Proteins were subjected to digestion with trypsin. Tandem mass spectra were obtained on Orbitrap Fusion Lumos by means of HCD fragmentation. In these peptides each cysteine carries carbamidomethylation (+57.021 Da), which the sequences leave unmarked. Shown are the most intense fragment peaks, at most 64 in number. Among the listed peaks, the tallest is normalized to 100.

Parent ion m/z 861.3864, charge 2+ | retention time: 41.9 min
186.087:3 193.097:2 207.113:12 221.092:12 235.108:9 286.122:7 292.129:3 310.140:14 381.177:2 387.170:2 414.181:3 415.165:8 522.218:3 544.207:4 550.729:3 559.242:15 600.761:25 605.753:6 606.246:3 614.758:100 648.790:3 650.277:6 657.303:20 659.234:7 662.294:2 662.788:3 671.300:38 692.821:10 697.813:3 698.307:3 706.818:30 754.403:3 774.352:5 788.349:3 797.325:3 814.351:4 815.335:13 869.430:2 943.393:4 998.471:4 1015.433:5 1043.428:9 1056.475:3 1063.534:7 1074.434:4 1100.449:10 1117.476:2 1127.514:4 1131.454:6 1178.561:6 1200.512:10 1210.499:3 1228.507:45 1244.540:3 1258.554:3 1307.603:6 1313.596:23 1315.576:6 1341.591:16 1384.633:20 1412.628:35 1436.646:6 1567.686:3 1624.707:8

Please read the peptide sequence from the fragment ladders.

A precursor at m/z 861.3864 with charge 2+ means a neutral mass of 1720.758 Da.

y ladder (C-terminus first), start = water + proton (19.018):
y 310.140: +291.122 = a gap that fits Q + Y (order open)
y 381.177: +71.037 = A
y 1063.534: +682.357 = unidentified residues
y 1178.561: +115.027 = D
y 1307.603: +129.042 = E
y 1436.646: +129.043 = E
y 1567.686: +131.040 = M
y 1624.707: +57.021 = G
Subtracting the last y ion from MH+: 97.06 = P

b ladder, starting at 1.007 for a proton, read from the N-terminus:
b 286.122: +285.115 = unidentified residues
b 415.165: +129.043 = E
b 544.207: +129.042 = E
b 659.234: +115.027 = D
b 815.335: +156.101 = R
b 1043.428: +228.093 = a gap that fits D + L/I, or E + V, or M + P, or N + N (order open)
b 1100.449: +57.021 = G
b 1228.507: +128.058 = Q
b 1341.591: +113.084 = L/I
b 1412.628: +71.037 = A
From the end of the b ladder to the whole peptide (MH+, less water): 291.13 = a gap that fits Q + Y (order open)

Result: PGMEEDR[gap 228.093]GQLA[gap 291.122], incomplete where a mass is shown. Leu and Ile weigh the same, so both are written L.

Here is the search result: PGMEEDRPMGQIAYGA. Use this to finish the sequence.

Gap 228.093 -> PM (228.093)
Gap 291.122 -> YGA (291.122)
Whole peptide: calculated 1720.755 Da, measured 1720.758.

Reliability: 0.99
Matched peaks: 186.087 [int GQ] | 193.097 [int YG-CO] | 207.113 [int AY-CO] | 221.092 [int YG] | 235.108 [int AY] | 286.122 [b3] | 292.129 [y3-H2O] | 310.140 [y3] | 381.177 [y4] | 387.170 [a4] | 414.181 [int PMGQ] | 415.165 [b4] | 522.218 [b9^2+] | 544.207 [b5] | 550.729 [b10^2+] | 605.753 [b11-H2O^2+] | 606.246 [b11-NH3^2+] | 614.758 [b11^2+] | 659.234 [b6] | 662.294 [b12-H2O^2+] | 662.788 [b12-NH3^2+] | 671.300 [b12^2+] | 697.813 [b13-H2O^2+] | 698.307 [b13-NH3^2+] | 706.818 [b13^2+] | 788.349 [b14^2+] | 797.325 [b7-H2O] | 815.335 [b7] | 1015.433 [a9] | 1043.428 [b9] | 1063.534 [y10] | 1100.449 [b10] | 1178.561 [y11] | 1200.512 [a11] | 1210.499 [b11-H2O] | 1228.507 [b11] | 1307.603 [y12] | 1313.596 [a12] | 1341.591 [b12] | 1384.633 [a13] | 1412.628 [b13] | 1436.646 [y13] | 1567.686 [y14] | 1624.707 [y15]